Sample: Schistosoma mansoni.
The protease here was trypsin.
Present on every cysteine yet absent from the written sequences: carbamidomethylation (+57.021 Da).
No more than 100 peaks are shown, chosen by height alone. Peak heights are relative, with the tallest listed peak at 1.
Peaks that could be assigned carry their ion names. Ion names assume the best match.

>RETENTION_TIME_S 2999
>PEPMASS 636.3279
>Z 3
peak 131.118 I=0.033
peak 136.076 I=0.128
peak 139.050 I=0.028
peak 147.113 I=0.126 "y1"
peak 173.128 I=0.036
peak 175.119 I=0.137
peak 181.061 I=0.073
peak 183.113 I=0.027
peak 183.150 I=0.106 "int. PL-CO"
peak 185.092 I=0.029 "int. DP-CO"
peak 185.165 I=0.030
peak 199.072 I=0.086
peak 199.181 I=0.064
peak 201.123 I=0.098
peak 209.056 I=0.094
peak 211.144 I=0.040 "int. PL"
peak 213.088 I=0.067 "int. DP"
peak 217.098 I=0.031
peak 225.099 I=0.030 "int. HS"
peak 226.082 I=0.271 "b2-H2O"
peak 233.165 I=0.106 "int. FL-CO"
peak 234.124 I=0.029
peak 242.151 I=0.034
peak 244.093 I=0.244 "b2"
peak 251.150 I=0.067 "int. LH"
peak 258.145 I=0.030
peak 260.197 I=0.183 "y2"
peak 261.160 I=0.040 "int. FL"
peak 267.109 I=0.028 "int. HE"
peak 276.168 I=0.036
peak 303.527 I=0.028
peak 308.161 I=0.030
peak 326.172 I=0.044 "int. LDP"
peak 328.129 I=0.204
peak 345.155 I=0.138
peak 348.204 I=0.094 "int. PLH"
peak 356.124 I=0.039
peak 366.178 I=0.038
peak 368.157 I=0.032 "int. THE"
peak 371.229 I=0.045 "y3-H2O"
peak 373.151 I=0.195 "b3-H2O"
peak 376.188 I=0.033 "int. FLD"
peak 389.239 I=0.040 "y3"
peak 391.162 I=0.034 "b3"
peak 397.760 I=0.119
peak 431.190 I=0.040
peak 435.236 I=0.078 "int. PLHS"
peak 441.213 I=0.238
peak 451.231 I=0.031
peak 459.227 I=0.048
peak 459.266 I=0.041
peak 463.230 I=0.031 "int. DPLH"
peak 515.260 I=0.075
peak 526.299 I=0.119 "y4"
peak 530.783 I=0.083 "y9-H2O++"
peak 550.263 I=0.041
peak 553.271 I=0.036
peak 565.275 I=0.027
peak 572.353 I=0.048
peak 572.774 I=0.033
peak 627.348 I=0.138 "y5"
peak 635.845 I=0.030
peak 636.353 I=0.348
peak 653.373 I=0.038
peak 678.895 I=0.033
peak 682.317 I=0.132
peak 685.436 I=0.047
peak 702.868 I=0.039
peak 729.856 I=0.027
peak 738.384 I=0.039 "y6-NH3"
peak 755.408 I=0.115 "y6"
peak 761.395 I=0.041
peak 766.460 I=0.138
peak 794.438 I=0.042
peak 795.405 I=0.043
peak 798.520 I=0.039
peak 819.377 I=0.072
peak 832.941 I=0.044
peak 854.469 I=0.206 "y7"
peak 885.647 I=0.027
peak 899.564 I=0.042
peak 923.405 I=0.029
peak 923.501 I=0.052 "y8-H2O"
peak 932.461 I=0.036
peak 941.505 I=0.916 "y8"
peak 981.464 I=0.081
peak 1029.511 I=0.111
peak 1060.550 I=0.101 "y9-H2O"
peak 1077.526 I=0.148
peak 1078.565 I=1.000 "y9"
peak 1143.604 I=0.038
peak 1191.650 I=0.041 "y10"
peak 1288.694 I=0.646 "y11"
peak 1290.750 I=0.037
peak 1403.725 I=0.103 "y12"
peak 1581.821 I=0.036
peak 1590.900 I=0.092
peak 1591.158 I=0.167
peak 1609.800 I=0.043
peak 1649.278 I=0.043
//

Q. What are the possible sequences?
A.
1) ENFLDPLHSVQTHELK [very high]

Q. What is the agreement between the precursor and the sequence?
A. The error is +1.8 ppm, given a calculated m/z of 636.3268.

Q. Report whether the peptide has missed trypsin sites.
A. No missed sites.

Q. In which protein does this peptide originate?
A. Sh3-containing grb2-like protein 3 (Endophilin III) (A0A5K4ECE5), residues 156 to 171; number of other genes with the same peptide: 1.